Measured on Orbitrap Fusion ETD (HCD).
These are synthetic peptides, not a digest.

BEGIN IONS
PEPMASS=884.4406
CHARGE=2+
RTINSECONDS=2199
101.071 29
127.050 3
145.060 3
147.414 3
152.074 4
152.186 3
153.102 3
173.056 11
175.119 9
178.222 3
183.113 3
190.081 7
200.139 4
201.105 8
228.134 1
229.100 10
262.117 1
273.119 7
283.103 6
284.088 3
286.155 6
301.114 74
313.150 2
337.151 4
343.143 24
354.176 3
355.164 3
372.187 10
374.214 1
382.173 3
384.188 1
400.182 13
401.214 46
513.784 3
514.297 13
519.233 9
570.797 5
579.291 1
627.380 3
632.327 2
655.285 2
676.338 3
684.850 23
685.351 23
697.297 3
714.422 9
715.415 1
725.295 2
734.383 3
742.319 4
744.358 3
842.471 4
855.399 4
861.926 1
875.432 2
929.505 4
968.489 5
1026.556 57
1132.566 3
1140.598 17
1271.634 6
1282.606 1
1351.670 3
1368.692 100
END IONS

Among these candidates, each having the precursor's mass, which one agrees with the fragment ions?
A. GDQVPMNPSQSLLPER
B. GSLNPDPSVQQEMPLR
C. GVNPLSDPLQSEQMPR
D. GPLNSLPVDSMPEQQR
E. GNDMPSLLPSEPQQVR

A, namely GDQVPMNPSQSLLPER. Matched fragment ions of the b and y series: 18 for A, 3 for B, 2 for C, 2 for D and 2 for E.

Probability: 0.99
Peak assignments: y1+ 175.12; y3+ 401.21; y4+ 514.30; y5+ 627.38; y7+ 842.47; y8+ 929.51; y9+ 1026.56; y9++ 513.78; y10+ 1140.60; y10++ 570.80; y11+ 1271.63; y12+ 1368.69; y12++ 684.85; y13++ 734.38; b2+ 173.06; b3+ 301.11; b4+ 400.18; b7+ 742.32; y2-H2O+ 286.16; y3-NH3+ 384.19; y12-NH3+ 1351.67; y12-NH3++ 676.34; b3-H2O+ 283.10; b3-NH3+ 284.09; b4-H2O+ 382.17; b7-NH3+ 725.30; a2+ 145.06; a3+ 273.12; a4+ 372.19; p-H2O++ 875.43; internal-QV-CO 200.14; internal-PM-CO 201.11; internal-QV 228.13; internal-PM 229.10; internal-PSQ 313.15; internal-PMN 343.14; internal-PMNPSQ 655.29; imm. Q 101.07; y12++ 13C 685.35